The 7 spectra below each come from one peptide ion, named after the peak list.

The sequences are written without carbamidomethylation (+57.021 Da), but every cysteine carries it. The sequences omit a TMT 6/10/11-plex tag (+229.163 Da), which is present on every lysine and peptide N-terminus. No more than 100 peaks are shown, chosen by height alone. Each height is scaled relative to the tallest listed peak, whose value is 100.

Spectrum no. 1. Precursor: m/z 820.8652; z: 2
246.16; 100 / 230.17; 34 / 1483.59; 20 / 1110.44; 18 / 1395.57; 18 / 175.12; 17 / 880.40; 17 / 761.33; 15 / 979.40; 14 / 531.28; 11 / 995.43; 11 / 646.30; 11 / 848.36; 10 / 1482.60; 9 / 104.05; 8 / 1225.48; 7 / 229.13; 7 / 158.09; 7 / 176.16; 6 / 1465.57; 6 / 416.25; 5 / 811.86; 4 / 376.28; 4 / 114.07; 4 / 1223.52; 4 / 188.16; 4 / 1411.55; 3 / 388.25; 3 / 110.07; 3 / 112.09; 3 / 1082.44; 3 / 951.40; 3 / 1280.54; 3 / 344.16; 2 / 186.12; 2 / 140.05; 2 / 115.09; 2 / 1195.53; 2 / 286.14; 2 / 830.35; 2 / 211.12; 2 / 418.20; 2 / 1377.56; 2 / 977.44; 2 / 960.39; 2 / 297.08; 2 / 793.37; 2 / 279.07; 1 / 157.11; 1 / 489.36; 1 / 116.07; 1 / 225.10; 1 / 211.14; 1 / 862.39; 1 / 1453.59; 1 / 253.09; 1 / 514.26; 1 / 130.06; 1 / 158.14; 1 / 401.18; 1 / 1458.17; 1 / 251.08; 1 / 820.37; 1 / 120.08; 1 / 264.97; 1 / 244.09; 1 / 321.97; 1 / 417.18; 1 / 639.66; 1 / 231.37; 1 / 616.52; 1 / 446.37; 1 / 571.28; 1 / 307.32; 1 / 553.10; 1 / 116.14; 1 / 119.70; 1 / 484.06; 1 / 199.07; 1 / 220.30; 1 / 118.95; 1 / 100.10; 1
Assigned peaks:
m/z 104.05: imm(M)
m/z 112.09: imm(R-17)
m/z 157.11: y1-18
m/z 158.09: y1-17
m/z 175.12: y1
m/z 229.13: y2-17
m/z 230.17: cleaved tag
m/z 244.09: internal-GDA
m/z 246.16: y2
m/z 286.14: internal-LGD
m/z 344.16: y3-17
m/z 388.25: a1
m/z 401.18: y4-17
m/z 416.25: b1
m/z 417.18: internal-MLGD
m/z 418.20: y4
m/z 514.26: y5-17
m/z 531.28: b2
m/z 646.30: b3
m/z 761.33: b4
m/z 793.37: y7
m/z 811.86: parent-18^2
m/z 820.37: a5
m/z 830.35: b5-18
m/z 848.36: b5
m/z 862.39: y8-18
m/z 880.40: y8
m/z 951.40: a6
m/z 979.40: b6
m/z 995.43: y9
m/z 1082.44: a7
m/z 1110.44: b7
m/z 1195.53: a8
m/z 1223.52: b8
m/z 1225.48: y11
m/z 1280.54: b9
m/z 1377.56: b10-18
m/z 1395.57: b10
Assignment: WDDDSMMLGDAR (high, 99%)
Precursor error: -0.9 ppm; Stretches of unproven order: none

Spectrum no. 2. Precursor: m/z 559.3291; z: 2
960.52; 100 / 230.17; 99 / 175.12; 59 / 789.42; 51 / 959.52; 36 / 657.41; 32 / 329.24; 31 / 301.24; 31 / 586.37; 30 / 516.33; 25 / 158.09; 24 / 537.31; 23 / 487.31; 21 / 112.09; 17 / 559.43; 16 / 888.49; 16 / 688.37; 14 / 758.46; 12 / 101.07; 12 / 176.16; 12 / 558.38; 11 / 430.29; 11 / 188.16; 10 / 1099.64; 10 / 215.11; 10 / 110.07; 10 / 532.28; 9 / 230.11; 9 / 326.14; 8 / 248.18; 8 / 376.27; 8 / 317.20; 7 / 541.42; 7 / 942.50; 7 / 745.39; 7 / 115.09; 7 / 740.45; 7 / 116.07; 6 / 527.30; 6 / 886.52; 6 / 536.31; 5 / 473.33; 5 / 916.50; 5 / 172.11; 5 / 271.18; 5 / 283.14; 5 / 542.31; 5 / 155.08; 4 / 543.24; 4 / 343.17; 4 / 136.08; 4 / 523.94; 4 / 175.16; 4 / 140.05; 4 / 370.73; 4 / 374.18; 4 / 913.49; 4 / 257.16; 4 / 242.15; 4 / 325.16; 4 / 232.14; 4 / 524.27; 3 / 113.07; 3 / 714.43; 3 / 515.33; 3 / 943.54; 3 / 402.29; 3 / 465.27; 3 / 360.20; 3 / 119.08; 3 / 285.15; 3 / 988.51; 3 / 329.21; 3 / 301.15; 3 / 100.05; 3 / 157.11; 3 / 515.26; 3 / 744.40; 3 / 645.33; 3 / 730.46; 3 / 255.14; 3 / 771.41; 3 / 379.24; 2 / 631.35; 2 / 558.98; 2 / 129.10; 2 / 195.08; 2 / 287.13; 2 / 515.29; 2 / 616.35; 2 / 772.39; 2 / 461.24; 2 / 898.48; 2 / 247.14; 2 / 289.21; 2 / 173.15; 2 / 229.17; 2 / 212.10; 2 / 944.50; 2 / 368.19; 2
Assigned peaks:
m/z 101.07: imm(Q)
m/z 112.09: imm(R-17)
m/z 157.11: y1-18
m/z 158.09: y1-17
m/z 175.12: y1
m/z 215.11: y2-17
m/z 230.17: cleaved tag
m/z 232.14: y2
m/z 283.14: internal-ATQ-18
m/z 287.13: internal-TQG
m/z 301.15: internal-ATQ
m/z 301.24: a1
m/z 329.24: b1
m/z 343.17: y3-17
m/z 360.20: y3
m/z 402.29: a2
m/z 430.29: b2
m/z 461.24: y4
m/z 487.31: b3
m/z 515.26: y5-17
m/z 532.28: y5
m/z 558.38: a4
m/z 586.37: b4
m/z 631.35: y6
m/z 657.41: b5
m/z 688.37: y7
m/z 730.46: a6
m/z 740.45: b6-18
m/z 758.46: b6
m/z 771.41: y8-18
m/z 772.39: y8-17
m/z 789.42: y8
m/z 886.52: b7
m/z 943.54: b8
Assignment: VTGVATQGR (high, 99%)
Precursor error: -1.6 ppm; Stretches of unproven order: none

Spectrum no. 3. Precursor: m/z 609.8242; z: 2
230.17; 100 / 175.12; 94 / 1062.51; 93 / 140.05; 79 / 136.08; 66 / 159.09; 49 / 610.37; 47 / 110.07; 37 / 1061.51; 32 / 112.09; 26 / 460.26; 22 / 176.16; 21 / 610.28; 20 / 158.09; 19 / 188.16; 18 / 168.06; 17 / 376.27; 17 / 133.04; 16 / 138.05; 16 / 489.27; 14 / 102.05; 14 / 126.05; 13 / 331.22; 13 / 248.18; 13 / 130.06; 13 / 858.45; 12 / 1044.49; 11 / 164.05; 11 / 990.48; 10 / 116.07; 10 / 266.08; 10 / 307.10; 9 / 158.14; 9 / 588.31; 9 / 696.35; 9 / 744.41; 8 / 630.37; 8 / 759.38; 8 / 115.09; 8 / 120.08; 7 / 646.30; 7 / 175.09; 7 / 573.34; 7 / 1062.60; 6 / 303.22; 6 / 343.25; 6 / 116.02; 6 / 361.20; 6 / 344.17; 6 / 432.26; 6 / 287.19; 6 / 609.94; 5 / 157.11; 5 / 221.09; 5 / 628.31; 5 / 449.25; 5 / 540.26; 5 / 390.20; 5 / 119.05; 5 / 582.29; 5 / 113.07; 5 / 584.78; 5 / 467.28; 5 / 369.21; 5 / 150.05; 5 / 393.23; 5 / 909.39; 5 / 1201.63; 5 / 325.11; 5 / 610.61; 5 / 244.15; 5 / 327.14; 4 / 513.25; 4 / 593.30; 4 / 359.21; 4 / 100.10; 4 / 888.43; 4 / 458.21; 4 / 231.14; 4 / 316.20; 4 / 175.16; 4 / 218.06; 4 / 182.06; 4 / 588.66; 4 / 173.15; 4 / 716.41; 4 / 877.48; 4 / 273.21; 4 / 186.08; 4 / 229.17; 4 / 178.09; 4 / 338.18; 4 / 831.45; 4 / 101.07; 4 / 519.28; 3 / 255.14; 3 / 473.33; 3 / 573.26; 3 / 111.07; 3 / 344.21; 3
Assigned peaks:
m/z 102.05: imm(E)
m/z 112.09: imm(R-17)
m/z 157.11: y1-18
m/z 158.09: y1-17
m/z 159.09: imm(W)
m/z 175.12: y1
m/z 230.17: cleaved tag
m/z 303.22: a1
m/z 331.22: b1
m/z 344.17: y2-17
m/z 361.20: y2
m/z 432.26: a2
m/z 458.21: y3-17
m/z 460.26: b2
m/z 573.34: b3
m/z 630.37: b4
m/z 646.30: y5
m/z 716.41: a5
m/z 744.41: b5
m/z 759.38: y6
m/z 858.45: b6
m/z 888.43: y7
Assignment: TELGNNWR (high, 99%)
Precursor error: -1.4 ppm; Stretches of unproven order: none

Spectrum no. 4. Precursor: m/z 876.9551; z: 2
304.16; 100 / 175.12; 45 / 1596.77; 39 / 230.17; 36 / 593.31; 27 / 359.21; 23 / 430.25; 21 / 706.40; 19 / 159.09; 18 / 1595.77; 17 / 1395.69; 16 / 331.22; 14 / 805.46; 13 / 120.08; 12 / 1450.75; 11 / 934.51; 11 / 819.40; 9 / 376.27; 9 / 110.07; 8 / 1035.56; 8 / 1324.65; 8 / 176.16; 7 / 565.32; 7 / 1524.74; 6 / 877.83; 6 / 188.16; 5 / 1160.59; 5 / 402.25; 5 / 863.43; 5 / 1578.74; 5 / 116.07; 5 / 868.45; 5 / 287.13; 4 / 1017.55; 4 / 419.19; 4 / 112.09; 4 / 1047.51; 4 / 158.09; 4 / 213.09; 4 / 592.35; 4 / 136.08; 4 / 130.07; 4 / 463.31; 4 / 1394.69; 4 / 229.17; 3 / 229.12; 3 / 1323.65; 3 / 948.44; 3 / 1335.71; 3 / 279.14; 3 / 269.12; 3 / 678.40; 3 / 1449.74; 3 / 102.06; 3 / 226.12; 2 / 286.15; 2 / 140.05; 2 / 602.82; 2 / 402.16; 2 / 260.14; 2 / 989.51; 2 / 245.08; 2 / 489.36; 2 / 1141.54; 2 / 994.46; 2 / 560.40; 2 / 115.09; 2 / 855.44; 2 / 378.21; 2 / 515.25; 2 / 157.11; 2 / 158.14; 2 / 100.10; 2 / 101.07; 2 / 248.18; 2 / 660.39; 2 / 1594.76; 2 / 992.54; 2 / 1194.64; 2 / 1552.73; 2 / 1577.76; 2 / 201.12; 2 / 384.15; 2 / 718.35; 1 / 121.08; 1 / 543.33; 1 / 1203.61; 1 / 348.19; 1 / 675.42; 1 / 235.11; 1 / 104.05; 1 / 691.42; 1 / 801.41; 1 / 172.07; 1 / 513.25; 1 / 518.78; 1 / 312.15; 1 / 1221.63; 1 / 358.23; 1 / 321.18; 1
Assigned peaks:
m/z 102.06: imm(E)
m/z 112.09: imm(R-17)
m/z 136.08: imm(Y)
m/z 157.11: y1-18
m/z 158.09: y1-17
m/z 159.09: imm(W)
m/z 175.12: y1
m/z 201.12: internal-VE-28
m/z 229.12: internal-VE
m/z 230.17: cleaved tag
m/z 235.11: internal-AY
m/z 245.08: internal-DE
m/z 286.15: y2-18
m/z 287.13: y2-17
m/z 304.16: y2
m/z 331.22: a1
m/z 348.19: internal-AYI
m/z 359.21: b1
m/z 402.16: y3-17
m/z 402.25: a2
m/z 419.19: y3
m/z 430.25: b2
m/z 515.25: y4-17
m/z 565.32: a3
m/z 593.31: b3
m/z 678.40: a4
m/z 706.40: b4
m/z 718.35: y5
m/z 805.46: b5
m/z 819.40: y6
m/z 934.51: b6
m/z 948.44: y7
m/z 1017.55: b7-18
m/z 1035.56: b7
m/z 1047.51: y8
m/z 1160.59: y9
m/z 1221.63: b8
m/z 1323.65: y10
m/z 1394.69: y11
m/z 1449.74: b10
Assignment: EAYIVETWIDER (high, 99%)
Precursor error: +1.3 ppm; Stretches of unproven order: none

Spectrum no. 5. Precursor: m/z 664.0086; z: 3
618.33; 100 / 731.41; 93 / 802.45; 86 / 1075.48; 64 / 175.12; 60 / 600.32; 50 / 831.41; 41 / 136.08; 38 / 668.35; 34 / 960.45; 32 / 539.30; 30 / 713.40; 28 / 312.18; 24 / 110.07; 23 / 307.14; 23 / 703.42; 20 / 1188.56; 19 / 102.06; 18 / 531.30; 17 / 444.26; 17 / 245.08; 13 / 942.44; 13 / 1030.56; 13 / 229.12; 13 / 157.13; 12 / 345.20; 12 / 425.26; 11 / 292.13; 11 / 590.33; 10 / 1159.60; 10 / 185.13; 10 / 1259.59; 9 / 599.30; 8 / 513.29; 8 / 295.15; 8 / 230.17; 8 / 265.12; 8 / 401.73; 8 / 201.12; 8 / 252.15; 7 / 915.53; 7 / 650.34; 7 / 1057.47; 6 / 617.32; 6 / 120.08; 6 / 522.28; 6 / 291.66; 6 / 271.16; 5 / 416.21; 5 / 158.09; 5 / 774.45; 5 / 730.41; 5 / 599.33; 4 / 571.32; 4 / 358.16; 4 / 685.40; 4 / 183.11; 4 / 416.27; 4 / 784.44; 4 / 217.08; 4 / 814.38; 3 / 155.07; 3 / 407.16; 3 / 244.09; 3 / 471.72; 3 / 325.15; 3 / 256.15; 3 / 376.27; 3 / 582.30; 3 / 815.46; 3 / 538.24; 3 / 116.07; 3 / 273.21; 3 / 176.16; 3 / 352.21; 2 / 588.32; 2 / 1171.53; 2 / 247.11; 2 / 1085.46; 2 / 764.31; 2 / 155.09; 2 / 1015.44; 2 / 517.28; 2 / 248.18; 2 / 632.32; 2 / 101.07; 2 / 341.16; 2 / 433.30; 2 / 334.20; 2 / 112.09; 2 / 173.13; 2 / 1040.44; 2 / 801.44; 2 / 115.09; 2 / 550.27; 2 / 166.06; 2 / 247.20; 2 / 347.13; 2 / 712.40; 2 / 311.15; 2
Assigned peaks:
m/z 102.06: imm(E)
m/z 110.07: imm(H)
m/z 112.09: imm(R-17)
m/z 136.08: imm(Y)
m/z 157.13: internal-LA-28
m/z 158.09: y1-17
m/z 173.13: internal-SL-28
m/z 175.12: y1
m/z 183.11: internal-SL-18
m/z 185.13: internal-LA
m/z 201.12: internal-SL
m/z 217.08: internal-DE-28
m/z 229.12: internal-LD
m/z 230.17: cleaved tag
m/z 244.09: internal-EN
m/z 245.08: internal-DE
m/z 295.15: y2-17
m/z 312.18: y2
m/z 345.20: b1
m/z 358.16: internal-LDE
m/z 407.16: internal-YEN
m/z 416.21: y6^2
m/z 416.27: a2
m/z 425.26: y3
m/z 444.26: b2
m/z 471.72: y7-18^2
m/z 513.29: b3-18
m/z 522.28: y4-17
m/z 531.30: b3
m/z 538.24: y8^2
m/z 539.30: y4
m/z 590.33: a4
m/z 600.32: b4-18
m/z 618.33: b4
m/z 650.34: y5-18
m/z 668.35: y5
m/z 703.42: a5
m/z 713.40: b5-18
m/z 731.41: b5
m/z 774.45: a6
m/z 784.44: b6-18
m/z 802.45: b6
m/z 814.38: y6-17
m/z 831.41: y6
m/z 915.53: b7
m/z 942.44: y7-18
m/z 960.45: y7
m/z 1030.56: b8
m/z 1057.47: y8-18
m/z 1075.48: y8
m/z 1159.60: b9
m/z 1171.53: y9-17
m/z 1188.56: y9
m/z 1259.59: y10
Assignment: DVSSLALDEYENLHR (high, 99%)
Precursor error: +1.7 ppm; Stretches of unproven order: none

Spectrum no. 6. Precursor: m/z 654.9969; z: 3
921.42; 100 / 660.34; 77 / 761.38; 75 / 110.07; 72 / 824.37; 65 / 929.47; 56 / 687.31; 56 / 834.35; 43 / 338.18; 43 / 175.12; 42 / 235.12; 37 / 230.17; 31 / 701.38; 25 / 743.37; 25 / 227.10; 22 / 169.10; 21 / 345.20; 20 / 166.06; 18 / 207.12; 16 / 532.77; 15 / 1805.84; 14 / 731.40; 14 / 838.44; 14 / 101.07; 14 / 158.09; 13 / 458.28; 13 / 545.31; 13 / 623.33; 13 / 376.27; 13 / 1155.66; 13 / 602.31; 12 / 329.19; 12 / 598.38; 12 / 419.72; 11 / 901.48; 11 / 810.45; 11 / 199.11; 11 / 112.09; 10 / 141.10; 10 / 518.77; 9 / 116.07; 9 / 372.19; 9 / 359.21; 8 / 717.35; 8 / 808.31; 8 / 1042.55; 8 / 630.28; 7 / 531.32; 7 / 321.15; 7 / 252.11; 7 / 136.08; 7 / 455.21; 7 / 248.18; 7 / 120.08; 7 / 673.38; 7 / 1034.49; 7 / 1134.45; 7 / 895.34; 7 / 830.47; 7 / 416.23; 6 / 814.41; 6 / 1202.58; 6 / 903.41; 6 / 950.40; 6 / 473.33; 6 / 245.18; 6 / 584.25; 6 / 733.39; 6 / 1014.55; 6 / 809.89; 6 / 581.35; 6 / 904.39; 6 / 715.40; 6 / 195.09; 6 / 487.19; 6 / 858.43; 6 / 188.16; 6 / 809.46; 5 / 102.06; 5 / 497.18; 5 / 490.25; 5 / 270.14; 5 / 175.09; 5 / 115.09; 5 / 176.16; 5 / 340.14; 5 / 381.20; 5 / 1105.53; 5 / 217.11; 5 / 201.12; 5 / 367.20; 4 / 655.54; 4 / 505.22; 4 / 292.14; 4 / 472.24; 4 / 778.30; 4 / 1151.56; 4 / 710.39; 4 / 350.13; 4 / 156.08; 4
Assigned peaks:
m/z 102.06: imm(E)
m/z 110.07: imm(H)
m/z 112.09: imm(R-17)
m/z 136.08: imm(Y)
m/z 141.10: internal-PA-28
m/z 158.09: y1-17
m/z 169.10: internal-PA
m/z 175.12: y1
m/z 195.09: internal-HG
m/z 199.11: internal-TP
m/z 201.12: internal-IS
m/z 207.12: internal-PH-28
m/z 230.17: cleaved tag
m/z 235.12: internal-PH
m/z 270.14: internal-TPA
m/z 292.14: internal-PHG
m/z 321.15: y2-17
m/z 338.18: y2
m/z 345.20: b1
m/z 350.13: internal-GYE
m/z 458.28: b2
m/z 487.19: internal-HGYE
m/z 545.31: b3
m/z 584.25: internal-PHGYE
m/z 630.28: y4
m/z 660.34: b4
m/z 687.31: y5
m/z 733.39: a5
m/z 743.37: b5-18
m/z 761.38: b5
m/z 809.89: y14^2
m/z 824.37: y6
m/z 858.43: b6
m/z 901.48: a7
m/z 903.41: y7-18
m/z 904.39: y7-17
m/z 921.42: y7
m/z 929.47: b7
m/z 1034.49: y8
m/z 1042.55: b8
m/z 1105.53: y9
Assignment: DISDTPALPHGYEYR (high, 99%)
Precursor error: +0.1 ppm; Stretches of unproven order: Y12-E13

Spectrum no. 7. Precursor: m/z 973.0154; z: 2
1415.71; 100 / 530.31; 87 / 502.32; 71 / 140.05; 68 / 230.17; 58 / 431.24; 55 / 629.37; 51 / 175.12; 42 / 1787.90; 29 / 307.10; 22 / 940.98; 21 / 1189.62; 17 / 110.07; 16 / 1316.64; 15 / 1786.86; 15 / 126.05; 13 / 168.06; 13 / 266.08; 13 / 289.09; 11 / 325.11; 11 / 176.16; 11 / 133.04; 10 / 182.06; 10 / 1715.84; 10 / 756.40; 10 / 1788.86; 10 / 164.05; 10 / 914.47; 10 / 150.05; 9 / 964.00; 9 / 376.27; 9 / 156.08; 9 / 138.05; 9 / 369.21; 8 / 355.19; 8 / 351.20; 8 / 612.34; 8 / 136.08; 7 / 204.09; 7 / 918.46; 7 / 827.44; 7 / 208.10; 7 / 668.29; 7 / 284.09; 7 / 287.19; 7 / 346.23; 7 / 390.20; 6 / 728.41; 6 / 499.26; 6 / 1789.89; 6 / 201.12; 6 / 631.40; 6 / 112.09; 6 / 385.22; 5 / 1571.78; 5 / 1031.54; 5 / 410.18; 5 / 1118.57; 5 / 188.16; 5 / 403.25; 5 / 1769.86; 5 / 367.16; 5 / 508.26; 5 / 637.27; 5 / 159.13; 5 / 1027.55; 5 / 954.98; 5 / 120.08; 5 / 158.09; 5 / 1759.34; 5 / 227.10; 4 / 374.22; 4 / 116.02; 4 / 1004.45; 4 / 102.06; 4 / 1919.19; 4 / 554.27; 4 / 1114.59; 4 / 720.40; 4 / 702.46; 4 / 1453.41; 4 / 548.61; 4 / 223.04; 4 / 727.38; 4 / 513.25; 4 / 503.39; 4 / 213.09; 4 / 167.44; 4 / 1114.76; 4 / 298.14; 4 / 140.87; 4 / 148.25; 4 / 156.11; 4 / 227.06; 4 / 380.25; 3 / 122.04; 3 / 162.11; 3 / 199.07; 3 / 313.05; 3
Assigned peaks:
m/z 102.06: imm(E)
m/z 112.09: imm(R-17)
m/z 158.09: y1-17
m/z 175.12: y1
m/z 201.12: internal-SL
m/z 227.10: internal-PE
m/z 230.17: cleaved tag
m/z 287.19: b1
m/z 298.14: internal-PEA
m/z 346.23: a2
m/z 374.22: b2
m/z 385.22: y3-17
m/z 403.25: a3
m/z 431.24: b3
m/z 499.26: y4-17
m/z 502.32: a4
m/z 530.31: b4
m/z 612.34: y5-17
m/z 629.37: y5
m/z 727.38: y6-17
m/z 728.41: a6
m/z 756.40: b6
m/z 827.44: b7
m/z 914.47: b8
m/z 918.46: y8
m/z 964.00: parent-18^2
m/z 1027.55: b9
m/z 1031.54: y9
m/z 1114.59: b10
m/z 1118.57: y10
m/z 1189.62: y11
m/z 1316.64: b12
m/z 1415.71: y13
m/z 1571.78: y15
Assignment: GSGVPEASLSSDINNLR (high, 99%)
Precursor error: +2.4 ppm; Stretches of unproven order: P5-E6, S11-D12, I13-L16

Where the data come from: The sample was obtained from Nematostella vectensis. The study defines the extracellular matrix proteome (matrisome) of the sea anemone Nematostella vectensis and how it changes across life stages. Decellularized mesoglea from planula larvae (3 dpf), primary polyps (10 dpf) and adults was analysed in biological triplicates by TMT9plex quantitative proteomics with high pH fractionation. Proteolysis was carried out with trypsin. Spectra were acquired on Q Exactive.